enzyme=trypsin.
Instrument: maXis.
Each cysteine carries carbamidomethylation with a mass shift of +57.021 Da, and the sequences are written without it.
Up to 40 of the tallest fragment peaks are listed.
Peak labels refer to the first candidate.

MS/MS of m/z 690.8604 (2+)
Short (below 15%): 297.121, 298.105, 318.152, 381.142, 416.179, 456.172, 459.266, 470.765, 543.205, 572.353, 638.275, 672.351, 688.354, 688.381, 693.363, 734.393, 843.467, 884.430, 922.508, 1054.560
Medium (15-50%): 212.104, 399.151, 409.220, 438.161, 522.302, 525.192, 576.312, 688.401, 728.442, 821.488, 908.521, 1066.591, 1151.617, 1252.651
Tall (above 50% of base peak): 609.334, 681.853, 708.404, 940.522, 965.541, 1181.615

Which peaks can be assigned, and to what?
708.404	y6
609.334	y5
965.541	y9
681.853	parent-18^2
1181.615	y11
821.488	y7
1066.591	y10
908.521	y8
409.220	y3
522.302	y4
1252.651	y12
399.151	b4-17
297.121	b3-18
543.205	b6-17
456.172	b5-17
416.179	b4
298.105	b3-17

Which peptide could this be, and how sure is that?
QADTGSIVSLYAR 0.99
Likely interfering peptide: NLPNPDGVLINGR (2+), giving y4 459.266, y5 572.353, y7 728.442, y8 843.467, y9 940.522, y10 1054.560, y11 1151.617